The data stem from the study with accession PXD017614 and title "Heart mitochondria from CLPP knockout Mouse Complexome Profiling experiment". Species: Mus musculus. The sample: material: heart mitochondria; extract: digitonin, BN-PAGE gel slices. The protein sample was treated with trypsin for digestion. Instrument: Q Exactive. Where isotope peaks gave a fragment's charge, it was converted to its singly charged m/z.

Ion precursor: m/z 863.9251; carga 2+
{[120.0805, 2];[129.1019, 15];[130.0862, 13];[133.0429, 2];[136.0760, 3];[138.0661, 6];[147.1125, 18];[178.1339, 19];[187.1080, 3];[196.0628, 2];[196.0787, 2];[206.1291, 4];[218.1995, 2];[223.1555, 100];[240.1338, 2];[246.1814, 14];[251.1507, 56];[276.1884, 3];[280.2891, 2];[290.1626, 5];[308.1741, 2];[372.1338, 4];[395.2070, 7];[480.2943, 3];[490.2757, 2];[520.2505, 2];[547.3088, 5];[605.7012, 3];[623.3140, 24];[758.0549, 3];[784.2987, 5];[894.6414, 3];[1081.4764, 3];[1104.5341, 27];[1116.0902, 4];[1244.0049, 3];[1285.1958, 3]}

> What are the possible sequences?
  HIGSIDPNC(+57.02)SVSDVVK (prob. 0.99)

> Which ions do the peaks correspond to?
147.1125 is y1, 246.1814 is y2, 547.3088 is y5, 1104.5341 is y10, 251.1507 is b2, 308.1741 is b3, 395.2070 is b4, 623.3140 is b6, 1081.4764 is b10, 129.1019 is y1-H2O, 130.0862 is y1-NH3, 290.1626 is b3-H2O, 490.2757 is b5-H2O, 223.1555 is a2, 187.1080 is int. SV, 372.1338 is int. PNC(+57.02), 133.0429 is immonium C(cam)

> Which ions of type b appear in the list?
b2, b3, b4, b6 and b10.

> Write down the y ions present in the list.
y1, y2, y5 and y10.

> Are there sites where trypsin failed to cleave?
None.

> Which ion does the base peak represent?
m/z 223.1555 is assigned as a2, that is, the first 2 residues (HI), charge 1+, minus CO.